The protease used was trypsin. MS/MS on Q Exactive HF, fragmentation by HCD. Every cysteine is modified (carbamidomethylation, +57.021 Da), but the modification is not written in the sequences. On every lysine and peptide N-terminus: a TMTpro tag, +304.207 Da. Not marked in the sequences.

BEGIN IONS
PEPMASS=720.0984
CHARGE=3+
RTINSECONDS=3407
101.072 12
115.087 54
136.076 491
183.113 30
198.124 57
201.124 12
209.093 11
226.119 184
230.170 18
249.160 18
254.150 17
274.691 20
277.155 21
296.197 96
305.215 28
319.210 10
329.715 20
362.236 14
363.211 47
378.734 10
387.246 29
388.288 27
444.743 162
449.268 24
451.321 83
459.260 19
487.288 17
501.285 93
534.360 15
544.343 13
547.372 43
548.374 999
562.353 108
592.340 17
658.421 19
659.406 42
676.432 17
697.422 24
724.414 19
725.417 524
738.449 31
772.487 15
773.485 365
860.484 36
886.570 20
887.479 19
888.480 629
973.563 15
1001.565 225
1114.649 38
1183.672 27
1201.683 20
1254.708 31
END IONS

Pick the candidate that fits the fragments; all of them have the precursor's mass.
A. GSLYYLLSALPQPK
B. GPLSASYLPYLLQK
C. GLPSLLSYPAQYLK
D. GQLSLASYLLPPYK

The answer is A.

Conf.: 99%
Explained peaks:
101.07  imm. Q
136.08  imm. Y
183.11  int(SL-H2O)
198.12  int(PQ-CO)
201.12  int(SL)
226.12  int(PQ)
249.16  int(LY-CO)
274.69  y2++
277.16  int(LY)
305.22  tag ion
362.24  b1
378.73  y4-NH3++
387.25  y4++
449.27  b2
451.32  y1
534.36  a3
544.34  b3-H2O
548.37  y2
562.35  b3
658.42  y3-H2O
659.41  y3-NH3
676.43  y3
697.42  a4
725.42  b4
773.49  y4
860.48  a5
886.57  y5
888.48  b5
973.56  a6
1001.57  b6
1114.65  b7
1183.67  b8-H2O
1201.68  b8
1254.71  b9-H2O